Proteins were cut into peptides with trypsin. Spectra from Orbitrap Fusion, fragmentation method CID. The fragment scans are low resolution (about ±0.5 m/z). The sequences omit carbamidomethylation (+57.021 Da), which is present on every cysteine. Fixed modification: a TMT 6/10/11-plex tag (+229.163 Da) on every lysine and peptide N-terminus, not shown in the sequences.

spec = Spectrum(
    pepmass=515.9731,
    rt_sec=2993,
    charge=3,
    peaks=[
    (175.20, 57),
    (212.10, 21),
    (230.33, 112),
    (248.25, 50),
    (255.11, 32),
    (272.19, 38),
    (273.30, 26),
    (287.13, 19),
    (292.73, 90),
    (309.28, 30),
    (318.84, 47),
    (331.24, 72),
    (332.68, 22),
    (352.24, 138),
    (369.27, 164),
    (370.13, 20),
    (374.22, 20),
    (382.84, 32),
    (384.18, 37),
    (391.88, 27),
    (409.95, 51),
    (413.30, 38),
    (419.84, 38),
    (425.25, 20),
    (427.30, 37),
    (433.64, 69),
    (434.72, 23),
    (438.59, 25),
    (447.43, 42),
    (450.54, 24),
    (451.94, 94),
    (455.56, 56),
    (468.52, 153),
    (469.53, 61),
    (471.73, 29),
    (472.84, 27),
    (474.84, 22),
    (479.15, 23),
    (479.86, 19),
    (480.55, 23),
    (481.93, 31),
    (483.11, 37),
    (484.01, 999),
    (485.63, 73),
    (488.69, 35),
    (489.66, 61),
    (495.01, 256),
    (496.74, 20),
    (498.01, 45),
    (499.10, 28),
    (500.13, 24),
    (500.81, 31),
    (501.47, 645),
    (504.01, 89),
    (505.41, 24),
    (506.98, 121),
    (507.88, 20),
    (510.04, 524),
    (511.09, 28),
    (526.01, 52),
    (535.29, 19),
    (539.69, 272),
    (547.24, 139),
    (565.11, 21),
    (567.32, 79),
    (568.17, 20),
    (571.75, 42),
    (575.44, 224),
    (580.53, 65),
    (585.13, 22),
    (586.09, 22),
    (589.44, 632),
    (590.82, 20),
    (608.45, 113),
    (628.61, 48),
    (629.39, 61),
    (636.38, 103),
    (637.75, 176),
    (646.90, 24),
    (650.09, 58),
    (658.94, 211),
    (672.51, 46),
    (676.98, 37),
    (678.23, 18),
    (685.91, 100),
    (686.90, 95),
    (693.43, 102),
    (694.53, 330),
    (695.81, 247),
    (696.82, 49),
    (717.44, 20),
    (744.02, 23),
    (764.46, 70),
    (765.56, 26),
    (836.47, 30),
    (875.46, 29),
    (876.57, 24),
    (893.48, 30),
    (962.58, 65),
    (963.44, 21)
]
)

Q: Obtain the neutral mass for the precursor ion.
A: 1544.897 Da, where the mass equals 3 times (m/z − 1.00728).

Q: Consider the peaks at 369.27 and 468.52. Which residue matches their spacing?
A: Between the peaks lies a gap of 99.25, matching valine (V), for which the residue mass is 99.07.

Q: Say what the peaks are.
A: 175.20 y1, 272.19 y2, 369.27 y3, 468.52 y4, 636.38 y6, 693.43 y7, 962.58 y10, 608.45 y12++, 331.24 b1, 292.73 b3++, 427.30 b6++, 539.69 b9++, 589.44 b10++, 637.75 b11++, 352.24 y3-NH3, 510.04 prec-H2O+++, 370.13 y3 isotope, 469.53 y4 isotope, 963.44 y10 isotope

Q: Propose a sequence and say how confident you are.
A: {"TPRPTAGPAVPPR": "99%"}

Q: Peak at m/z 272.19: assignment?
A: The signal at m/z 272.19 corresponds to y2, namely the last 2 residues (PR), charge 1+.

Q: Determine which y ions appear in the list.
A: y1, y2, y3, y4, y6, y7, y10 and y12.